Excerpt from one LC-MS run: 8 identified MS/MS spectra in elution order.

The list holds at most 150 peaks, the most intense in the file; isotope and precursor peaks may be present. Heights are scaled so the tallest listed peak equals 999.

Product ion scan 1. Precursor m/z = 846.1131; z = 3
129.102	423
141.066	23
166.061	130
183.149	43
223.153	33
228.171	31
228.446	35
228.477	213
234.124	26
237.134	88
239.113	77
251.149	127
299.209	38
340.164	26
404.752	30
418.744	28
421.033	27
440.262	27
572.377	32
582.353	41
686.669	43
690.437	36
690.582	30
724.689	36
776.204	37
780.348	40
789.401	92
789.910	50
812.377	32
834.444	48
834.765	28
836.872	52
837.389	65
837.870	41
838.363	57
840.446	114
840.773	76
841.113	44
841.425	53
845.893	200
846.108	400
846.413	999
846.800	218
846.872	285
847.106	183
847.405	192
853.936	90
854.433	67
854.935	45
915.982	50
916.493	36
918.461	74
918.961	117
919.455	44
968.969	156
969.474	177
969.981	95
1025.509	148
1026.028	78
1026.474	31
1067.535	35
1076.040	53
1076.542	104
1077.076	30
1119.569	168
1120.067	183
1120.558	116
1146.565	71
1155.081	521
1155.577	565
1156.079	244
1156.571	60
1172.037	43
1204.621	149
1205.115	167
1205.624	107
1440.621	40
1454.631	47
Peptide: KVASTLTEEGGGGGGGGGSVAPKPPRGR (prob. 90%)
Interpreted peaks: 228.171 b2 | 299.209 b3 | 582.353 y5 | 789.401 y19 2+ | 789.910 y19 2+ isotope | 840.446 precursor-NH3 3+ | 840.773 precursor-NH3 3+ isotope | 841.113 precursor-NH3 3+ 2nd isotope | 846.108 precursor 3+ | 853.936 y20 2+ | 854.433 y20 2+ isotope | 854.935 y20 2+ 2nd isotope | 918.461 y21 2+ | 918.961 y21 2+ isotope | 919.455 y21 2+ 2nd isotope | 968.969 y22 2+ | 969.474 y22 2+ isotope | 969.981 y22 2+ 2nd isotope | 1025.509 y23 2+ | 1067.535 y24-NH3 2+ | 1076.040 y24 2+ | 1076.542 y24 2+ isotope | 1119.569 y25 2+ | 1120.067 y25 2+ isotope | 1146.565 y26-NH3 2+ | 1155.081 y26 2+ | 1155.577 y26 2+ isotope | 1156.079 y26 2+ 2nd isotope | 1156.571 y26 2+ 3rd isotope | 1204.621 y27 2+ | 1205.115 y27 2+ isotope | 1205.624 y27 2+ 2nd isotope

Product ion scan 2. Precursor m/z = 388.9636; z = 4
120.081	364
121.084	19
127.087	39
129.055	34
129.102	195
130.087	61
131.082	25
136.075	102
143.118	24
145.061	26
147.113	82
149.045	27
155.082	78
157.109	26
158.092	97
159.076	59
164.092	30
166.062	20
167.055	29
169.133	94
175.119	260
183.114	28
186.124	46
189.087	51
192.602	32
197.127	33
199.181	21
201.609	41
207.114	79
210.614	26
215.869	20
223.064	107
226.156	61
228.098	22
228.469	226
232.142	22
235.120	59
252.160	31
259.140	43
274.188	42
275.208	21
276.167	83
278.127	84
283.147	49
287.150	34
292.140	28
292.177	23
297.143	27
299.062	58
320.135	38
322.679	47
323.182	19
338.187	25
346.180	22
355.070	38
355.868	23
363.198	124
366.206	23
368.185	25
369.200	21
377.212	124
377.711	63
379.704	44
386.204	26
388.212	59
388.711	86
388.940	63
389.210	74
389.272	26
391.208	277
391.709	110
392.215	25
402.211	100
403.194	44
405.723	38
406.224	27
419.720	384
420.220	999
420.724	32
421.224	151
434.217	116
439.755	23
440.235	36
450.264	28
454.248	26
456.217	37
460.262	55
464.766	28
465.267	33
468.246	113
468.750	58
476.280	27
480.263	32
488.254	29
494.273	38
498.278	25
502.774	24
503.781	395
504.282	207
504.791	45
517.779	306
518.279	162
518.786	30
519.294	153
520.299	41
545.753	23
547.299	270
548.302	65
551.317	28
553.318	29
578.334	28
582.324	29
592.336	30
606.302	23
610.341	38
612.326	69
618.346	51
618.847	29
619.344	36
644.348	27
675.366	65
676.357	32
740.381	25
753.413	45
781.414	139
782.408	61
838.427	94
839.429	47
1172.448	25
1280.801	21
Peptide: RYNIPHGPVVGSTR (prob. 99%)
Interpreted peaks: 127.087 int. GP-CO | 136.075 Imm-Y | 145.061 int. GS | 155.082 int. GP | 157.109 y1-H2O | 158.092 y1-NH3 | 169.133 int. PV-CO | 175.119 y1 | 189.087 int. ST | 197.127 int. PV | 201.609 y4-H2O 2+ | 210.614 y4 2+ | 235.120 int. PH | 259.140 y2-NH3 | 276.167 y2 | 292.140 int. PHG | 292.177 a2 | 322.679 b5 2+ | 323.182 b5 2+ isotope | 363.198 y3 | 391.208 b6 2+ | 391.709 b6 2+ isotope | 392.215 b6 2+ 2nd isotope | 402.211 y4-H2O | 403.194 y4-NH3 | 419.720 b7 2+ | 420.220 y4 | 421.224 y4 isotope | 434.217 b3 | 468.246 b8 2+ | 468.750 b8 2+ isotope | 488.254 int. YNIP | 503.781 y10 2+ | 504.282 y10 2+ isotope | 517.779 b9 2+ | 518.279 precursor 3+ | 519.294 y5 | 520.299 y5 isotope | 547.299 b4 | 548.302 b4 isotope | 551.317 y11-H2O 2+ | 644.348 b5 | 753.413 a6 | 781.414 b6 | 838.427 b7 | 839.429 b7 isotope

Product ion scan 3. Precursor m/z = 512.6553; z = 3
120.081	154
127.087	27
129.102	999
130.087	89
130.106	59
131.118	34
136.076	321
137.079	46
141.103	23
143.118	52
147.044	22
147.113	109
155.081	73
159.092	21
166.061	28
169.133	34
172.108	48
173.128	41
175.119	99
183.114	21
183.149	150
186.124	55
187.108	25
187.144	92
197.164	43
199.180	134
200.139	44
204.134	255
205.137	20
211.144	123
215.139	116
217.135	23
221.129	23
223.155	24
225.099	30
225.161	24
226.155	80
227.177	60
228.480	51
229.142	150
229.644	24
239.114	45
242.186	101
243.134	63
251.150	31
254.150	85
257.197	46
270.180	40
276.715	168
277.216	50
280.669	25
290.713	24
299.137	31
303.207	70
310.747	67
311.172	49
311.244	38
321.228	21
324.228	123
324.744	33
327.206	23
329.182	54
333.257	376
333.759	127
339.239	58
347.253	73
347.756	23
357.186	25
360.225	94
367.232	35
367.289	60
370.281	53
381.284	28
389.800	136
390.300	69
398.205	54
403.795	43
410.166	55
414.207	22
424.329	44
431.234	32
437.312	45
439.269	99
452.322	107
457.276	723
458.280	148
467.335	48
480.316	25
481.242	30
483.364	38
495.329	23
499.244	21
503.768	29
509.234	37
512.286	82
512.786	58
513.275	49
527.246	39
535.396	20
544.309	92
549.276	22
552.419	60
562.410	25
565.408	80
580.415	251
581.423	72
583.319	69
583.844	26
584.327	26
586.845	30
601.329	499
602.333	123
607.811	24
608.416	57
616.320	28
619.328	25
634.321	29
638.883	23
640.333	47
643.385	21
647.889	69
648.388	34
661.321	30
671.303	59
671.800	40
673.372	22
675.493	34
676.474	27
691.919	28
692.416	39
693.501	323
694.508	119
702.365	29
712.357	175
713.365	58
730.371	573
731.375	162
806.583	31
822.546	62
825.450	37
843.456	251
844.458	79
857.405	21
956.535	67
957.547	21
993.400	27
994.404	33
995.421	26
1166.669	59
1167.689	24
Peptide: LKKPILLEGSPGVGK (prob. 99%)
Interpreted peaks: 127.087 int. PG-CO | 129.102 y1-H2O | 130.087 y1-NH3 | 130.106 y1-H2O isotope | 147.113 y1 | 155.081 int. PG | 183.149 int. PI-CO | 186.124 y2-H2O | 187.108 y2-NH3 | 199.180 int. IL-CO | 204.134 y2 | 205.137 y2 isotope | 211.144 int. PI | 215.139 int. LE-CO | 225.161 b2-NH3 | 226.155 int. KP | 227.177 int. IL | 229.142 y5 2+ | 229.644 y5 2+ isotope | 242.186 b2 | 243.134 int. LE | 254.150 int. PGV | 257.197 int. KK | 290.713 b5 2+ | 299.137 int. GSPG | 311.172 int. PGVG | 324.228 int. PIL | 339.239 int. KPI | 347.253 b6 2+ | 347.756 b6 2+ isotope | 360.225 y4 | 370.281 b3 | 403.795 b7 2+ | 437.312 int. PILL | 452.322 int. KPIL | 457.276 y5 | 458.280 y5 isotope | 467.335 b4 | 544.309 y6 | 552.419 a5 | 562.410 b5-H2O | 580.415 b5 | 581.423 b5 isotope | 583.319 y7-H2O | 583.844 y12 2+ | 584.327 y7-H2O isotope | 601.329 y7 | 602.333 y7 isotope | 638.883 y13-H2O 2+ | 647.889 y13 2+ | 648.388 y13 2+ isotope | 675.493 b6-H2O | 676.474 b6-NH3 | 693.501 b6 | 694.508 b6 isotope | 712.357 y8-H2O | 713.365 y8-H2O isotope | 730.371 y8 | 731.375 y8 isotope | 806.583 b7 | 825.450 y9-H2O | 843.456 y9 | 844.458 y9 isotope | 956.535 y10 | 1166.669 y12

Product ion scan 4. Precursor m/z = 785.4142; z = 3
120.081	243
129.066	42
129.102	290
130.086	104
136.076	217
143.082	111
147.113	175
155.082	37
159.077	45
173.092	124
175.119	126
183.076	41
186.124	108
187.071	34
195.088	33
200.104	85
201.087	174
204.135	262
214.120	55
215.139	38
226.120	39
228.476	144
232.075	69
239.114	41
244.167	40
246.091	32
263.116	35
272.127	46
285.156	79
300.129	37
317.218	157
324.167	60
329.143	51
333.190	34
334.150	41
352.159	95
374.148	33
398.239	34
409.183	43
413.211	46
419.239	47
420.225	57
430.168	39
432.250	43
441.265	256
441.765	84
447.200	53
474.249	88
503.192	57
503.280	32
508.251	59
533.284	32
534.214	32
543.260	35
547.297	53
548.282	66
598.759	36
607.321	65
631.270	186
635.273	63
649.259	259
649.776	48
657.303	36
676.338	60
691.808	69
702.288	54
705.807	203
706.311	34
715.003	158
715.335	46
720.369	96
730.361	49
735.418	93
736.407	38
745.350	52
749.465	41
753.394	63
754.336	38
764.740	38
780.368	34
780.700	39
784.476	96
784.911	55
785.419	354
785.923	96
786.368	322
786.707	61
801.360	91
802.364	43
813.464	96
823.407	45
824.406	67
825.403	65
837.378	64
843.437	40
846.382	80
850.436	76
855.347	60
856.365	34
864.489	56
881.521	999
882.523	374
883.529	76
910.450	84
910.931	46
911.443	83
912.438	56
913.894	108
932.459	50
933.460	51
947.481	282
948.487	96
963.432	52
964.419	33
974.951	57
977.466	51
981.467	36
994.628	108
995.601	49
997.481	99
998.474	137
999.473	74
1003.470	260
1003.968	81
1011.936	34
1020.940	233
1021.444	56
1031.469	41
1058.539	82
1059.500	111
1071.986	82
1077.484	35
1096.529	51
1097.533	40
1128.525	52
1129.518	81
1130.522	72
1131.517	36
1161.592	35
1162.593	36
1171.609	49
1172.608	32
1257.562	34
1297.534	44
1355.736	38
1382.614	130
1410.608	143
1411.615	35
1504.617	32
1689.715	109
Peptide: AACQEAQVFGNQLIPPNAQVKK (prob. 90%)
Interpreted peaks: 120.081 Imm-F | 129.102 y1-H2O | 130.086 y1-NH3 | 143.082 b2 | 147.113 y1 | 246.091 b3 | 300.129 int. GNQ | 329.143 int. QEA | 374.148 b4 | 413.211 int. GNQL | 441.265 y8 2+ | 441.765 y8 2+ isotope | 447.200 int. FGNQ | 503.192 b5 | 508.251 int. PPNAQ | 607.321 int. PPNAQV | 702.288 b7 | 785.419 precursor 3+ | 801.360 b8 | 802.364 b8 isotope | 864.489 y8-NH3 | 881.521 y8 | 882.523 y8 isotope | 883.529 y8 2nd isotope
Likely also present: AEAQPVHQAYQMSSFEQPFR [z=3] - 175.119 y1 | 201.087 b2 | 272.127 b3 | 419.239 y3 | 547.297 y4 | 676.338 y5 | 823.407 y6 | 932.459 b9

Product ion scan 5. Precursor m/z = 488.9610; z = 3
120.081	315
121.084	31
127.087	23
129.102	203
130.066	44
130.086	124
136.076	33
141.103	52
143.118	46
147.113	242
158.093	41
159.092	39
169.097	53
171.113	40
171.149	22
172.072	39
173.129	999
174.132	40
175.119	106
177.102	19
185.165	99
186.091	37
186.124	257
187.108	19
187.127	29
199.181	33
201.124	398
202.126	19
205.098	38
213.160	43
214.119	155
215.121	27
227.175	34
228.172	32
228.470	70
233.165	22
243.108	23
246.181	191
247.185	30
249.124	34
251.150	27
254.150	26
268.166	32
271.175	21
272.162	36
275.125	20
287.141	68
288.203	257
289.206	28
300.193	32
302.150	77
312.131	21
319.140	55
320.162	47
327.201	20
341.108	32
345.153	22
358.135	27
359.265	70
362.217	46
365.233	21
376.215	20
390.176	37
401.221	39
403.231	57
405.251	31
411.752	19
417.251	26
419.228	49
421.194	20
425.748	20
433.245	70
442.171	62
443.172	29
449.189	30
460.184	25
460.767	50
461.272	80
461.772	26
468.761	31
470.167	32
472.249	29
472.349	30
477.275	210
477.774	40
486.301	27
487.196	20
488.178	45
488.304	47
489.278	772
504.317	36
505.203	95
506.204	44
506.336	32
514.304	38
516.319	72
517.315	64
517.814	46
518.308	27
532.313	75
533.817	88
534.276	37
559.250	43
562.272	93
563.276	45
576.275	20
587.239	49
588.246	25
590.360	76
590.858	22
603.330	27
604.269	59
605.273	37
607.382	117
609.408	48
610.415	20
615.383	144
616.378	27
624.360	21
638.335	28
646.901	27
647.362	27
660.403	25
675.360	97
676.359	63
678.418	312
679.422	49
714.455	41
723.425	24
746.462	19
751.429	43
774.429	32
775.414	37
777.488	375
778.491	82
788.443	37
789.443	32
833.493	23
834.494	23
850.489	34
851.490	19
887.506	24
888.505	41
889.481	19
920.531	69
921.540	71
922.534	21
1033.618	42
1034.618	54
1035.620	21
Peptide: KVHWSLVVIDLR (prob. 90%)
Interpreted peaks: 158.093 y1-NH3 | 159.092 Imm-W | 175.119 y1 | 228.172 b2 | 271.175 y2-NH3 | 288.203 y2 | 289.206 y2 isotope | 365.233 b3 | 376.215 b6 2+ | 403.231 y3 | 425.748 b7 2+ | 516.319 y4 | 534.276 b4-NH3 | 615.383 y5 | 638.335 b5 | 714.455 y6 | 751.429 b6 | 850.489 b7 | 851.490 b7 isotope
Likely also present: FGNADVVNVLSSHHLIVK [z=4] - 147.113 y1 | 205.098 b2 | 246.181 y2 | 319.140 b3 | 359.265 y3 | 390.176 b4 | 472.349 y4 | 505.203 b5 | 609.408 y5 | 920.531 y8 | 1033.618 y9

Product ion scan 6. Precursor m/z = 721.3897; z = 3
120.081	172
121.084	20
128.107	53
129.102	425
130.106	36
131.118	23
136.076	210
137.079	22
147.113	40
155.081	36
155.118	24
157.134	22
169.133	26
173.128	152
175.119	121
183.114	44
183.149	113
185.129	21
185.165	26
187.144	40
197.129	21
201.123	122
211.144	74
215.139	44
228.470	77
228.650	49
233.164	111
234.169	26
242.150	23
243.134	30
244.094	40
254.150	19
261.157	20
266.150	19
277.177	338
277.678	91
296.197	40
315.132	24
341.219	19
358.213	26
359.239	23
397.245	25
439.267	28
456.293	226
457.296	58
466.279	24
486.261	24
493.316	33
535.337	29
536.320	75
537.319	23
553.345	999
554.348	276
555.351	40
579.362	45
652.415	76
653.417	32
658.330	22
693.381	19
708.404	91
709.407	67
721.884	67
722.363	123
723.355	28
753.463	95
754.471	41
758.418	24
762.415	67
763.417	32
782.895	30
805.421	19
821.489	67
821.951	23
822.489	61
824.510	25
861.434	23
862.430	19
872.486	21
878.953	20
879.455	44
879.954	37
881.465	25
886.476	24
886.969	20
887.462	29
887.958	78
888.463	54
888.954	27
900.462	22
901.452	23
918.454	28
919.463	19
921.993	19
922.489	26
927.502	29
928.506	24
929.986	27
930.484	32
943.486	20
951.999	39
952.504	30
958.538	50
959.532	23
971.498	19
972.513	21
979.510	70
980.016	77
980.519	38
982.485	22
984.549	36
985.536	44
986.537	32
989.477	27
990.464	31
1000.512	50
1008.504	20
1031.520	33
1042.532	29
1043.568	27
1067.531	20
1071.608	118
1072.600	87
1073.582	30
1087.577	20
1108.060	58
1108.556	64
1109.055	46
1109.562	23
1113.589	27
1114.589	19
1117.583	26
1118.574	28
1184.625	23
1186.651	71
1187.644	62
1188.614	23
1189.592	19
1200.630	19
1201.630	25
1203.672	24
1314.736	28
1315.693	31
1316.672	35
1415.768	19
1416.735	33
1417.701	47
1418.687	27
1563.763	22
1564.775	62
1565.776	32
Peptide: FIKPIFTDESYLELYRK (prob. 90%)
Interpreted peaks: 120.081 Imm-F | 121.084 Imm-F isotope | 129.102 y1-H2O | 130.106 y1-H2O isotope | 136.076 Imm-Y | 137.079 Imm-Y isotope | 147.113 y1 | 233.164 a2 | 234.169 a2 isotope | 261.157 b2 | 466.279 y3 | 579.362 y4 | 658.330 y10 2+ | 708.404 y5 | 709.407 y5 isotope | 821.489 y6 | 822.489 y6 isotope | 878.953 y14-NH3 2+ | 887.462 y14 2+ | 984.549 y7 | 1200.630 y9 | 1201.630 y9 isotope | 1563.763 y12
Likely also present: VTLEYRPVIDKTLNEADCATVPPAIR [z=4] - 175.119 y1 | 201.123 b2 | 359.239 y3 | 456.293 y4 | 553.345 y5 | 652.415 y6 | 753.463 y7 | 762.415 b6 | 958.538 b8 | 1042.532 y10 | 1186.651 b10 | 1314.736 b11

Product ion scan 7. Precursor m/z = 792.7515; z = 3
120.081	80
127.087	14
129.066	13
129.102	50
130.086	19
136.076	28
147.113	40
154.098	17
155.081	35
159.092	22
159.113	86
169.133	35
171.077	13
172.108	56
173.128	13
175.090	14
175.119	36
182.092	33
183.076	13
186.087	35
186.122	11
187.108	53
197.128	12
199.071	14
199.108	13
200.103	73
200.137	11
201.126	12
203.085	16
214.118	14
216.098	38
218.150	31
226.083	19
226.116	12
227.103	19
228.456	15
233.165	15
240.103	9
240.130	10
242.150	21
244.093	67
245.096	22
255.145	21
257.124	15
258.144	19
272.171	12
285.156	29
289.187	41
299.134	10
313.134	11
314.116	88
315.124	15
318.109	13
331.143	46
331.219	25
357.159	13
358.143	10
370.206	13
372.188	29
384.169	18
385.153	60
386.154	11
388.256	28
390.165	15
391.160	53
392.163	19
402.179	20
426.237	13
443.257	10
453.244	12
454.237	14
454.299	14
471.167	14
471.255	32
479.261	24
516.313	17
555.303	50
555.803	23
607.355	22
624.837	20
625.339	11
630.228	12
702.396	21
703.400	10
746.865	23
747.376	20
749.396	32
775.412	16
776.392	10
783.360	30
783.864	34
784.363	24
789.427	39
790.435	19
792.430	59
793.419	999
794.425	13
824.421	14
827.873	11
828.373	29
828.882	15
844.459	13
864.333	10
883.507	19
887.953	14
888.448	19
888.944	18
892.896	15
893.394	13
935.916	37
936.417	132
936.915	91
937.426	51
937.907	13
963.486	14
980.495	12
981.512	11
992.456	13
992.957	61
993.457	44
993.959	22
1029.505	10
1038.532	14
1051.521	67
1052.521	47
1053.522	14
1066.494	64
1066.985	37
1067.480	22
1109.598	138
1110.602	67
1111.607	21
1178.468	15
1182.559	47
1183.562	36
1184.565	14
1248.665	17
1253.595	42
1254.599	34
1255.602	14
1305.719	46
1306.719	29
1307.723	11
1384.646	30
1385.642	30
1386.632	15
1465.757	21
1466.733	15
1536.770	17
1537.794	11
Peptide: SVANVIQQAGCPVPEYIKGFQK (prob. 99%)
Interpreted peaks: 120.081 Imm-F | 129.102 y1-H2O | 130.086 y1-NH3 | 136.076 Imm-Y | 147.113 y1 | 159.113 a2 | 187.108 b2 | 257.124 int. QAG | 258.144 b3 | 285.156 int. VAN | 357.159 int. GCPV | 370.206 int. IQQ | 372.188 b4 | 390.165 int. PEY | 453.244 b5-H2O | 471.255 b5 | 479.261 y4 | 555.303 y9 2+ | 555.803 y9 2+ isotope | 607.355 y5 | 883.507 y7 | 887.953 y16-H2O 2+ | 888.448 y16-NH3 2+ | 888.944 y16-NH3 2+ isotope | 1109.598 y9 | 1110.602 y9 isotope | 1111.607 y9 2nd isotope | 1305.719 y11 | 1306.719 y11 isotope | 1307.723 y11 2nd isotope | 1465.757 y13

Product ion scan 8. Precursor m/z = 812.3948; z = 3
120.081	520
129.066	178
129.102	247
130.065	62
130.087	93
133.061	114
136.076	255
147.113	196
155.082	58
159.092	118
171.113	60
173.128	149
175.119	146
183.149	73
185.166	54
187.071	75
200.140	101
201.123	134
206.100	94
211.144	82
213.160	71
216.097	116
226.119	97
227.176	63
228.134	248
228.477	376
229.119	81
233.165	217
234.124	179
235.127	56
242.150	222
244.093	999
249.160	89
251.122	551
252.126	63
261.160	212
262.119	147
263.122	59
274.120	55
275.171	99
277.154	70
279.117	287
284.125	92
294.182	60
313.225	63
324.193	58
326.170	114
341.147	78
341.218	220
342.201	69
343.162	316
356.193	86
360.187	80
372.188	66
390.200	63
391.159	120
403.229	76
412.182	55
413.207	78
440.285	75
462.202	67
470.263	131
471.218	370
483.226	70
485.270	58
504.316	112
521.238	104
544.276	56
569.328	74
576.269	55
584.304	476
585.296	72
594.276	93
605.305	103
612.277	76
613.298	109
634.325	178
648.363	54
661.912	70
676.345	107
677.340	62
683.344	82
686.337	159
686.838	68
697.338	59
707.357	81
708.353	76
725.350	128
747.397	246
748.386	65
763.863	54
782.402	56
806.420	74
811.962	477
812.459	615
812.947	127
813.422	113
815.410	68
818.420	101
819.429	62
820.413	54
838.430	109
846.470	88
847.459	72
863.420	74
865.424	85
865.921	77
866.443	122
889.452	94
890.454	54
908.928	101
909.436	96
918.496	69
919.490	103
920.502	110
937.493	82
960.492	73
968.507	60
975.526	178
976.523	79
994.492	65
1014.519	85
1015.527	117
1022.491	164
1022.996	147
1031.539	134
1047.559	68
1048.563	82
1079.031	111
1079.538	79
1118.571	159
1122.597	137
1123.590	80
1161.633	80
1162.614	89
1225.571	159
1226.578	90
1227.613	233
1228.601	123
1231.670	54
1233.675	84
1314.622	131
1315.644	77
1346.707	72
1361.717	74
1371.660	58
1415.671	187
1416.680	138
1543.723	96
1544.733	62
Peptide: MFIGGLSWQTSPDSLRDYFSK (prob. 99%)
Interpreted peaks: 120.081 Imm-F | 129.102 y1-H2O | 130.087 y1-NH3 | 136.076 Imm-Y | 147.113 y1 | 159.092 Imm-W | 228.134 int. IGG | 251.122 a2 | 252.126 a2 isotope | 279.117 b2 | 341.218 int. IGGL | 544.276 y4 | 605.305 y10-H2O 2+ | 763.863 y13-NH3 2+ | 815.410 y6 | 865.424 y14 2+ | 865.921 y14 2+ isotope | 908.928 y15 2+ | 909.436 y15 2+ isotope | 1015.527 y8 | 1022.491 y18 2+ | 1022.996 y18 2+ isotope | 1079.031 y19 2+ | 1079.538 y19 2+ isotope | 1227.613 y10 | 1314.622 y11 | 1415.671 y12 | 1416.680 y12 isotope | 1543.723 y13 | 1544.733 y13 isotope

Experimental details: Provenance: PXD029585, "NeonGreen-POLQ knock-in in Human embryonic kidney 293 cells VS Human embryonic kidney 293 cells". The biological source of the sample is Homo sapiens. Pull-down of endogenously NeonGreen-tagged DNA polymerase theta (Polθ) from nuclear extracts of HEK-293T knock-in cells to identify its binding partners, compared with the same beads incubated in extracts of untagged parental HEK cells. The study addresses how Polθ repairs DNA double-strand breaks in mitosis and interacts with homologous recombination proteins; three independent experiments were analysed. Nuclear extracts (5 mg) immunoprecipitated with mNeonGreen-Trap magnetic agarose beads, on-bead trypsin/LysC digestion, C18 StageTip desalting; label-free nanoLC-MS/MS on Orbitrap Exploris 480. Sample conditions: strain: HEK-293T; material: nuclear extract; extract: mNeonGreen-Trap immunoprecipitation. The enzyme used for digestion was trypsin. Data were collected with HCD fragmentation on Orbitrap Exploris 480.